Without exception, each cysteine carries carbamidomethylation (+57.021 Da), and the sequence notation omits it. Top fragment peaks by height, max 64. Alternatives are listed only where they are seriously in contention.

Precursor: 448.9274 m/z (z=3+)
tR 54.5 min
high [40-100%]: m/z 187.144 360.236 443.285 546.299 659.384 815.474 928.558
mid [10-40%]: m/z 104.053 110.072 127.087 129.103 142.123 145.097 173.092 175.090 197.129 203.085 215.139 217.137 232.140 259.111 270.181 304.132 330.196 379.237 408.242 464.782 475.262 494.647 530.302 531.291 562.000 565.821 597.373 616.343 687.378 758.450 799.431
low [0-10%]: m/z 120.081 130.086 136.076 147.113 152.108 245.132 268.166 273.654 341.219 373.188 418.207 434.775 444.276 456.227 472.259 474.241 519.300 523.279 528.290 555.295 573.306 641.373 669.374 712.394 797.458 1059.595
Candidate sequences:
#1 ITAMLGVLADGRK (0.99)
Mods: none; Chemical formula: C58H105N17O17S; Calculated monoisotopic mass: 1343.7595 Da; Share of listed intensity explained: 68%; Bonds covered: 11 of 12; From protein: Pogo transposable element with KRAB domain (POGK, Q9P215); Taxon: Homo sapiens; Residues the ladder does not order: G11-R12
Matched peaks:
  104.05 imm M
  129.10 y1-H2O
  130.09 y1-NH3
  145.10 int TA-CO
  147.11 y1
  173.09 int TA
  175.09 int AM-CO
  187.14 a2
  197.13 b2-H2O
  203.09 int AM
  215.14 b2
  217.14 int ML-CO
  245.13 int ML
  268.17 b3-H2O
  270.18 int LGV
  273.65 y5^2
  304.13 int TAM
  330.20 y6^2
  341.22 int GVLA
  360.24 y3
  373.19 int AMLG
  408.24 y8^2
  464.78 y9^2
  475.26 y4
  528.29 y5-H2O
  530.30 b5
  546.30 y5
  565.82 y11^2
  616.34 y12^2
  641.37 y6-H2O
  659.38 y6
  758.45 y7
  797.46 y8-H2O
  815.47 y8
  928.56 y9
  1059.60 y10

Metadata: The sample derives from Homo sapiens. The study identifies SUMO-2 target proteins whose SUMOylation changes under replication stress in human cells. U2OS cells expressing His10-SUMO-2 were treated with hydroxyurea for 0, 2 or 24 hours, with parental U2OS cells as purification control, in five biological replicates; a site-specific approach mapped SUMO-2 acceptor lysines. The protease here was trypsin. The technique used to fragment the peptides was HCD.